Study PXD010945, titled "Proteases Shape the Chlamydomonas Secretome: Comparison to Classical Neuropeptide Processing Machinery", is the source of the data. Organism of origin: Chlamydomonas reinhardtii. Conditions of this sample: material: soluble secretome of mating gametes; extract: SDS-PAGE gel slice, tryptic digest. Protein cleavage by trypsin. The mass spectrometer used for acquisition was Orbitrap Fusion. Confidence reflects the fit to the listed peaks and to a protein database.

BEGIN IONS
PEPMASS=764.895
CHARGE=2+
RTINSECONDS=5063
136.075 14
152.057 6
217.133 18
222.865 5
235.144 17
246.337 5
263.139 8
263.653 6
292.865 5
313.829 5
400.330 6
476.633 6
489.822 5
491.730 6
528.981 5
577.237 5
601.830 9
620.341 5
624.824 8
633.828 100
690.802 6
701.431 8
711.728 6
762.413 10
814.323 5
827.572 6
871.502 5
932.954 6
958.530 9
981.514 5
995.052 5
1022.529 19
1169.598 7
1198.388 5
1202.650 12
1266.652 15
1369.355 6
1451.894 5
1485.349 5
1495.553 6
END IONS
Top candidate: YVPFSSM(+15.99)SVQIVR
ID confidence: fairly confident, 90%
PTMs: oxidation on M7 | Matched intensity: 58% | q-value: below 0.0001 | Observed mass: 1527.775 Da | Order not shown by the fragments: Y1-V2, S5-M7, S8-R13
Fragment assignments:
701.431 y6
1022.529 y9
1169.598 y10
1266.652 y11
633.828 y11^2
263.139 b2
871.502 y8-64
958.530 y9-64
1202.650 y11-64
601.830 y11-64^2
624.824 y11-18^2
235.144 a2
136.075 imm Y